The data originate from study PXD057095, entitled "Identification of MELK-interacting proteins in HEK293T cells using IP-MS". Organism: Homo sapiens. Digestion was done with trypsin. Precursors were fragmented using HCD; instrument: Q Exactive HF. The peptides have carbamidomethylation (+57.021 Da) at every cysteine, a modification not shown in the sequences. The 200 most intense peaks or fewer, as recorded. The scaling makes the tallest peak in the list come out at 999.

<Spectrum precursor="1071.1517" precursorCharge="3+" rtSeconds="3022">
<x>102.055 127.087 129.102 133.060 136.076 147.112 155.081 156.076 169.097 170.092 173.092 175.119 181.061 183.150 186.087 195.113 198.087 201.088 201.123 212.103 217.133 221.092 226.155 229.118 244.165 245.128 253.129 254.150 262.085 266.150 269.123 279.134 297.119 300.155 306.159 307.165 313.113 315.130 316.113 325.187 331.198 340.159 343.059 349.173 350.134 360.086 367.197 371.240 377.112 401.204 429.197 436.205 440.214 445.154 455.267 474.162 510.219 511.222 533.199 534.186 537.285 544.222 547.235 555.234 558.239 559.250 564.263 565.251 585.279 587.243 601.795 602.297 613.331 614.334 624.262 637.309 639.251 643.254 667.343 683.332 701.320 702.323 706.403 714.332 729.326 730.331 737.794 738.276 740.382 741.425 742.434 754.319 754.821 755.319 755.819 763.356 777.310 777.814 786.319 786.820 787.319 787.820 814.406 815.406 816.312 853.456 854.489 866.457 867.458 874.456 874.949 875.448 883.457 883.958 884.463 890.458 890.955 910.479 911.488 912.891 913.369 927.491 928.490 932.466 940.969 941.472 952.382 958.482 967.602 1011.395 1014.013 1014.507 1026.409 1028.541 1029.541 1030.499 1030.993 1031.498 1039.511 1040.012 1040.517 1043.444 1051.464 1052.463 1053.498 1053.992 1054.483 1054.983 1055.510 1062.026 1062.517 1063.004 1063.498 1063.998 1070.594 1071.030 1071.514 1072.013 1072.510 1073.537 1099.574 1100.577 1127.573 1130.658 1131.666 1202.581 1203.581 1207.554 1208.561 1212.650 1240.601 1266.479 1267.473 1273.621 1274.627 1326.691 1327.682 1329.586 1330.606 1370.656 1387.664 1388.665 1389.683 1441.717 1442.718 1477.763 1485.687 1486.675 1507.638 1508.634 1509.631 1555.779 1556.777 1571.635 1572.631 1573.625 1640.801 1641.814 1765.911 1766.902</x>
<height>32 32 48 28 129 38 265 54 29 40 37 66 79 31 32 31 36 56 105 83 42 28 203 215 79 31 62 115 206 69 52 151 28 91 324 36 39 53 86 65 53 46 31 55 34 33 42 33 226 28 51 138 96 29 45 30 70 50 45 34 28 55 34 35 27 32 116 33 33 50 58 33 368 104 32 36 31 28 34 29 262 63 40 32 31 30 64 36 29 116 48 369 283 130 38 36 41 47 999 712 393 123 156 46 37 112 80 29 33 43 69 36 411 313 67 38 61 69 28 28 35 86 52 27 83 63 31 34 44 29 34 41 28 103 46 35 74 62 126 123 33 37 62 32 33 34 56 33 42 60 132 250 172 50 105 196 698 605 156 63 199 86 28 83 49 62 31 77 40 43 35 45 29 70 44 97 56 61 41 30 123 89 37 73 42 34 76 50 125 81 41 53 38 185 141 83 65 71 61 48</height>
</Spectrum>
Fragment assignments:
- 175.12: y(1) +R
- 306.16: y(2) +M
- 737.79: y(14)²⁺
- 1571.64: y(15) +P
- 786.32: y(15)²⁺
- 912.89: y(18)²⁺ +PGV
- 245.13: b(2) +FP
- 455.27: b(4) +PL
- 853.46: b(10)
- 910.48: b(11) +G
- 1073.54: b(12) +Y
- 1202.58: b(13) +E
- 1273.62: b(14) +A
- 1387.66: b(15) +N
- 1640.80: b(18) +PGV
- 547.24: y(5)-H2O
- 1507.64: y(15)-CH4SO
- 754.32: y(15)-CH4SO²⁺
- 777.31: y(15)-H2O²⁺
- 217.13: a(2)
- 254.15: int(PGV)
- 266.15: int(PPA)
- 269.12: int(NPG)
- 297.12: int(EAN-H2O)
- 315.13: int(EAN)
- 325.19: int(PLGG)
- 340.16: int(ANPG)
- 350.13: int(GYE)
- 367.20: int(PPAT)
- 102.06: imm. E
- 136.08: imm. Y
- 307.17: y(2) iso1
- 754.82: y(15)-CH4SO²⁺ iso1
- 755.32: y(15)-CH4SO²⁺ iso2
- 755.82: y(15)-CH4SO²⁺ iso3
- 777.81: y(15)-H2O²⁺ iso1
- 786.82: y(15)²⁺ iso1
- 787.32: y(15)²⁺ iso2
- 787.82: y(15)²⁺ iso3
- 911.49: b(11) iso1
- 1203.58: b(13) iso1
- 1274.63: b(14) iso1
- 1388.67: b(15) iso1
- 1508.63: y(15)-CH4SO iso1
- 1509.63: y(15)-CH4SO iso2
- 1572.63: y(15) iso1
- 1573.63: y(15) iso2
- 1641.81: b(18) iso1
Likeliest peptide: FPPLGGGGGIGYEANPGVPPATM(ox)SGSMMGSDMR, probability 0.40; alternatively FPPLGGGGGIGYEANPGVPPATMSGSMM(ox)GSDMR, probability 0.25; alternatively FPPLGGGGGIGYEANPGVPPATMSGSM(ox)MGSDMR, probability 0.25
The peaks do not settle the modification site.
Protein match: Splicing factor, proline- and glutamine-rich (SFPQ, P23246); Taxon: Homo sapiens; Neutral mass: 3210.433 Da